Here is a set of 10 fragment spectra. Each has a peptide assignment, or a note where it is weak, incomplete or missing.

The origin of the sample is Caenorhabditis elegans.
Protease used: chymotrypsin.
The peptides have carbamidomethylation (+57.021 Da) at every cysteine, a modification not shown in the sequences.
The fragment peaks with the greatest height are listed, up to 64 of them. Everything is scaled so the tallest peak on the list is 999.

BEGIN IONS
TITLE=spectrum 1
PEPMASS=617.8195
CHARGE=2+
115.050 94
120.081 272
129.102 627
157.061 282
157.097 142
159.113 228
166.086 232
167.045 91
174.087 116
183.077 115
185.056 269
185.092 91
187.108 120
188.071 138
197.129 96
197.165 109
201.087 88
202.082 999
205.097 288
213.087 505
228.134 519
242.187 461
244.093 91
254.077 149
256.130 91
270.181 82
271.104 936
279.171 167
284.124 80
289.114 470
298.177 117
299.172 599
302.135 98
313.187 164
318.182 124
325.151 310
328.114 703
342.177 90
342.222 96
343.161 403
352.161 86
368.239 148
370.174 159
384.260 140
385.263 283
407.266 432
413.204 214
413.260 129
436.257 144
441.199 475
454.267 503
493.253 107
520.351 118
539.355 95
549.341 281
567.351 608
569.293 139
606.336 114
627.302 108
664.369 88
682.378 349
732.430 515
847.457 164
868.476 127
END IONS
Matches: {"SNSVDPDLKLF": "99%"}
Modified residues: none
Error: +0.3 ppm
Cleavages seen: 8 of 10
Organism: Caenorhabditis elegans
Residues whose order the peaks leave open: S1-N2, P6-D7
Fragment assignments: 120.08 -> Imm-F, 166.09 -> y1, 174.09 -> a2, 185.06 -> b2-17, 202.08 -> b2, 271.10 -> b3-18, 279.17 -> y2, 284.12 -> internal SVD-18, 289.11 -> b3, 302.14 -> internal SVD, 328.11 -> internal DPD, 370.17 -> b4-18, 407.27 -> y3, 441.20 -> internal DPDL, 454.27 -> internal PDLK, 520.35 -> y4, 567.35 -> internal PDLKL, 732.43 -> y6, 847.46 -> y7

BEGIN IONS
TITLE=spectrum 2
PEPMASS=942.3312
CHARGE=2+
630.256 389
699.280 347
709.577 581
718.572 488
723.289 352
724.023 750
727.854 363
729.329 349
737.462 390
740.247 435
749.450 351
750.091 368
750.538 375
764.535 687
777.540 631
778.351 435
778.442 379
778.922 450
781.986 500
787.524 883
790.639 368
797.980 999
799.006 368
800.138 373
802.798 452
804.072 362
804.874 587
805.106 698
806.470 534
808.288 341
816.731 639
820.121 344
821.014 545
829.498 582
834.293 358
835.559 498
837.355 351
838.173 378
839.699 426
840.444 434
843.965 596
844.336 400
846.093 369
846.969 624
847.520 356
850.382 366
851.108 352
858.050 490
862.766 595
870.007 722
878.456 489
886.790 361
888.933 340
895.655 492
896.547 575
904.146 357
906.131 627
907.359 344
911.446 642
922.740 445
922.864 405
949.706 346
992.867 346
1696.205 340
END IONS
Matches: none found

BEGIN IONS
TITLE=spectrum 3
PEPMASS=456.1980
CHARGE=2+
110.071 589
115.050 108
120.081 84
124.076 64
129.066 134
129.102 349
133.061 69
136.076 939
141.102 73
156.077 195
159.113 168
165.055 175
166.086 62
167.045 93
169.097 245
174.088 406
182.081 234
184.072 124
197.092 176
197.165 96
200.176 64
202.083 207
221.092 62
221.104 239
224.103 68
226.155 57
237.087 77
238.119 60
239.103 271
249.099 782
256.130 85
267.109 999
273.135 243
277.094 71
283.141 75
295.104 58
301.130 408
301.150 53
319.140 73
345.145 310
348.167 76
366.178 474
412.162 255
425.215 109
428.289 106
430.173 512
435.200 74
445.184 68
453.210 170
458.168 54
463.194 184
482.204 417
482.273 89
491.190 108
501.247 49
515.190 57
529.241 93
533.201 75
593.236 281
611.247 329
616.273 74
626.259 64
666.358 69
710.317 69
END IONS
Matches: {"NSVEHYY": "95%"}
Modified residues: none
Error: -0.7 ppm
Cleavages seen: 5 of 6
Organism: Caenorhabditis elegans
Residues whose order the peaks leave open: N1-S2
Fragment assignments: 110.07 -> Imm-H, 136.08 -> Imm-Y, 174.09 -> a2, 182.08 -> y1, 184.07 -> b2-18, 202.08 -> b2, 283.14 -> b3-18, 301.15 -> b3, 345.15 -> y2, 348.17 -> internal VEH-18, 366.18 -> internal VEH, 412.16 -> internal EHY-18, 430.17 -> internal EHY, 453.21 -> internal SVEH, 482.20 -> y3, 529.24 -> internal VEHY, 593.24 -> y4-18, 611.25 -> y4, 710.32 -> y5

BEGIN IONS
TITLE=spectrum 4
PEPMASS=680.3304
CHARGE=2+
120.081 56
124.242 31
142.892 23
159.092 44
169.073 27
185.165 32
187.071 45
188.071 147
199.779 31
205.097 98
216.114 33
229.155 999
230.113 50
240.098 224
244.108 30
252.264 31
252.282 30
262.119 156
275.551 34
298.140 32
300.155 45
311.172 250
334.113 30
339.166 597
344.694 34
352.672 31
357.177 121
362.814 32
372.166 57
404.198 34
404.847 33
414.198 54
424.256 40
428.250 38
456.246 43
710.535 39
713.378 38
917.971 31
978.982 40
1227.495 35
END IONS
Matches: {"DALGVQGLDTQGW": "98%"}
Modified residues: none
Error: -0.3 ppm
Cleavages seen: 6 of 12
Organism: Caenorhabditis elegans
Residues whose order the peaks leave open: D1-A2, Q6-Q11
Fragment assignments: 159.09 -> Imm-W, 187.07 -> b2, 205.10 -> y1, 244.11 -> y2-18, 262.12 -> y2, 300.16 -> b3, 339.17 -> b4-18, 357.18 -> b4, 372.17 -> y3-18, 414.20 -> internal QGLD, 428.25 -> a5, 456.25 -> b5

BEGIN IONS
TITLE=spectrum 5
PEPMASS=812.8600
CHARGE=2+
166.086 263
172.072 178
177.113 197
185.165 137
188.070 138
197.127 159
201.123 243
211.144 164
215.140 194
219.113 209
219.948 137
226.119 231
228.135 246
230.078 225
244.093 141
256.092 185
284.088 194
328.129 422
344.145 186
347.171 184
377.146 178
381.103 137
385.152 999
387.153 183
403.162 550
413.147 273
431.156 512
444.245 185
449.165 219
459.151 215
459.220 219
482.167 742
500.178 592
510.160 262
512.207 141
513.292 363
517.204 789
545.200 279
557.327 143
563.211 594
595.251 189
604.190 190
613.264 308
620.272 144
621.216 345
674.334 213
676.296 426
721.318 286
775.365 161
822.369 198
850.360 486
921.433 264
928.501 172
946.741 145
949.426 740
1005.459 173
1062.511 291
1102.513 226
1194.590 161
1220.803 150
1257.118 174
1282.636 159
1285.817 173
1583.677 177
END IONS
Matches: unknown

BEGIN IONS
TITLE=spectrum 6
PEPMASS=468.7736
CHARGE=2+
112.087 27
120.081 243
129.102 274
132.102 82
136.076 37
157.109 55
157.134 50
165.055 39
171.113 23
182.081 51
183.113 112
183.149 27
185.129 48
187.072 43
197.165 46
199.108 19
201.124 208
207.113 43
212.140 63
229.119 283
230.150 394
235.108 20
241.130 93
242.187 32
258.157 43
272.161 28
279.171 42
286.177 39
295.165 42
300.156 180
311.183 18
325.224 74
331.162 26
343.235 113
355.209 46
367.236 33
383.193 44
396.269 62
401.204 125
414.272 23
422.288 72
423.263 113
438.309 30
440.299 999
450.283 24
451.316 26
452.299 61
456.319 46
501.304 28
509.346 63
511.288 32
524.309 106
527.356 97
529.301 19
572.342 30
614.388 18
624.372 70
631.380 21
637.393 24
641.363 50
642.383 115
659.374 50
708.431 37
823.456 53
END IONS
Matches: {"IDALTKLY": "99%"}
Modified residues: none
Error: -0.1 ppm
Cleavages seen: 7 of 7
Organism: Caenorhabditis elegans
Residues whose order the peaks leave open: none
Fragment assignments: 136.08 -> Imm-Y, 182.08 -> y1, 201.12 -> a2, 229.12 -> b2, 272.16 -> a3, 286.18 -> internal ALT, 295.17 -> y2, 300.16 -> b3, 325.22 -> internal LTK-18, 343.24 -> internal LTK, 401.20 -> internal DALT, 414.27 -> internal ALTK, 423.26 -> y3, 456.32 -> internal LTKL, 524.31 -> y4, 614.39 -> a6, 624.37 -> b6-18, 637.39 -> y5, 642.38 -> b6, 708.43 -> y6, 823.46 -> y7

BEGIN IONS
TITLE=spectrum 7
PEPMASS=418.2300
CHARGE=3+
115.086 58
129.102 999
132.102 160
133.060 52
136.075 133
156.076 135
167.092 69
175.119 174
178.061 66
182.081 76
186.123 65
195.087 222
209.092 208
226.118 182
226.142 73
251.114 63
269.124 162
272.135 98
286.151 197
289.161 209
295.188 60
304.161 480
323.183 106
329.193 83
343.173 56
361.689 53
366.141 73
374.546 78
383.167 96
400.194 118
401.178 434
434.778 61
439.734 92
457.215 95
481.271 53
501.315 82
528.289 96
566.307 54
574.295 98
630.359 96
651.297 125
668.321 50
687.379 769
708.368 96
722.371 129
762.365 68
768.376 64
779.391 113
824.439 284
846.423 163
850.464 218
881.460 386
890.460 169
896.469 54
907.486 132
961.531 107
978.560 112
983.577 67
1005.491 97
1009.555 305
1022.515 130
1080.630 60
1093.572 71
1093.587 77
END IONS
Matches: {"DKKGHGERNVL": "99%"}
Modified residues: none
Error: -0.2 ppm
Cleavages seen: 8 of 10
Organism: Caenorhabditis elegans
Residues whose order the peaks leave open: D1-K2, R8-N9
Fragment assignments: 132.10 -> y1, 226.12 -> b2-18, 323.18 -> internal KGH, 343.17 -> internal GER, 400.19 -> internal ERN, 457.22 -> internal GERN, 501.32 -> y4, 566.31 -> b5, 630.36 -> y5, 687.38 -> y6, 824.44 -> y7, 881.46 -> y8, 890.46 -> b8-18, 1005.49 -> b9-17, 1009.56 -> y9, 1022.52 -> b9

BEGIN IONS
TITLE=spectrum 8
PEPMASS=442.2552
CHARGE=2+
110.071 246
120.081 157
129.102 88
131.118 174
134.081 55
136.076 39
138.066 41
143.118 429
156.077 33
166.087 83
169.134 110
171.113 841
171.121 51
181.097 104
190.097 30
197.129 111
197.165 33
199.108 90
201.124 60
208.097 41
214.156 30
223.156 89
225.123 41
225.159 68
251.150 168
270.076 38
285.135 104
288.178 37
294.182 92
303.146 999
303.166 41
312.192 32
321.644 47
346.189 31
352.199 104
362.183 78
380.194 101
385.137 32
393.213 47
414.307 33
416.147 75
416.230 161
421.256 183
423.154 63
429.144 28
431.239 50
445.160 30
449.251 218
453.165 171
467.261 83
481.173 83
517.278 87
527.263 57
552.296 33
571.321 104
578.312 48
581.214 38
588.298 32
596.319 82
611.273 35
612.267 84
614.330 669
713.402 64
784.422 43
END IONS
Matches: {"VAVPTLHF": "99%"}
Modified residues: none
Error: -0.6 ppm
Cleavages seen: 6 of 7
Organism: Caenorhabditis elegans
Residues whose order the peaks leave open: V1-A2
Fragment assignments: 110.07 -> Imm-H, 120.08 -> Imm-F, 143.12 -> a2, 166.09 -> y1, 169.13 -> internal VP-28, 171.11 -> b2, 181.10 -> internal PT-18, 197.13 -> internal VP, 199.11 -> internal PT, 223.16 -> internal LH-28, 251.15 -> internal LH, 285.14 -> y2-18, 294.18 -> internal PTL-18, 303.15 -> y2, 312.19 -> internal PTL, 352.20 -> internal TLH, 416.23 -> y3, 449.25 -> internal PTLH, 517.28 -> y4, 596.32 -> y5-18, 614.33 -> y5, 713.40 -> y6

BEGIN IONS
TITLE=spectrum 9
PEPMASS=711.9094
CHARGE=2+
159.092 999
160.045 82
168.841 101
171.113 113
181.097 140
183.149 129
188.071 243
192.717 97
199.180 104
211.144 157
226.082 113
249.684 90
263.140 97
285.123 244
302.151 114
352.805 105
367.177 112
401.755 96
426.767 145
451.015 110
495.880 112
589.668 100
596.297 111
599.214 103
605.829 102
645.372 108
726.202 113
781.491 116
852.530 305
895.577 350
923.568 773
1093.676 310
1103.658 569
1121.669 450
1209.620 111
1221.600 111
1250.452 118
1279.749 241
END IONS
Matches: not identified

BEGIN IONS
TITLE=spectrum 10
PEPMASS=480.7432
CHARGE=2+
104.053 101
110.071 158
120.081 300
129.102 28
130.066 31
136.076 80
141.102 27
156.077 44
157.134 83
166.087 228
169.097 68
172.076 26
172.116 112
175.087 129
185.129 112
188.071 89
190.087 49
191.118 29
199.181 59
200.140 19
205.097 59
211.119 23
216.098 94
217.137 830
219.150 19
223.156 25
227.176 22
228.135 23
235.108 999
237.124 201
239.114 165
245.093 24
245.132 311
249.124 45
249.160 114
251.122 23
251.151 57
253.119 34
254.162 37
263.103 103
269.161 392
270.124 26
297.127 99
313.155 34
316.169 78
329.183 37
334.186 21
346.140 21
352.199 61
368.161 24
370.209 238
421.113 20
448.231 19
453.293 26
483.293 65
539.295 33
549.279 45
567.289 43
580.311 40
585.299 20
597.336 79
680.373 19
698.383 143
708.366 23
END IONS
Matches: {"DFTNITHL": "98%"}
Modified residues: none
Error: +0.6 ppm
Cleavages seen: 5 of 7
Organism: Caenorhabditis elegans
Residues whose order the peaks leave open: D1-F2, H7-L8
Fragment assignments: 110.07 -> Imm-H, 120.08 -> Imm-F, 200.14 -> internal NI-28, 211.12 -> internal TH-28, 216.10 -> internal TN, 228.14 -> internal NI, 235.11 -> a2, 239.11 -> internal TH, 245.09 -> b2-18, 249.12 -> internal FT, 251.15 -> y2-18, 263.10 -> b2, 269.16 -> y2, 329.18 -> internal TNI, 346.14 -> b3-18, 352.20 -> y3-18, 370.21 -> y3, 483.29 -> y4, 580.31 -> y5-17, 597.34 -> y5, 680.37 -> y6-18, 698.38 -> y6